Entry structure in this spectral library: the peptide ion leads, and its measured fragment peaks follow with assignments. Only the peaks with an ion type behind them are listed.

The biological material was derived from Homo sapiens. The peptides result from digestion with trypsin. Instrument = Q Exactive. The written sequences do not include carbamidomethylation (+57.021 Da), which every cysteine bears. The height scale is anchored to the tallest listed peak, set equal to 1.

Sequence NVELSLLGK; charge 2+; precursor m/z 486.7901
```text
129.103; 0.03 = y1-H2O
130.086; 0.01 = y1-NH3
147.113; 0.02 = y1
186.124; 0.23 = a2
187.108; 0.02 = y2-NH3
197.091; 0.01 = b2-NH3
199.181; 0.03 = int LL-CO
201.123; 0.04 = int LS
204.135; 0.07 = y2
214.119; 0.06 = b2
227.175; 0.02 = int LL
243.134; 0.02 = int EL
296.197; 0.02 = int LSL-H2O
312.157; 0.05 = int ELS-H2O
314.208; 0.03 = int LSL
317.219; 0.11 = y3
330.167; 0.02 = int ELS
343.162; 0.01 = b3
430.304; 0.03 = y4
443.253; 0.06 = int ELSL
517.334; 0.17 = y5
630.420; 0.30 = y6
741.456; 0.18 = y7-H2O
759.460; 1.00 = y7
```
Assignment confidence: 99%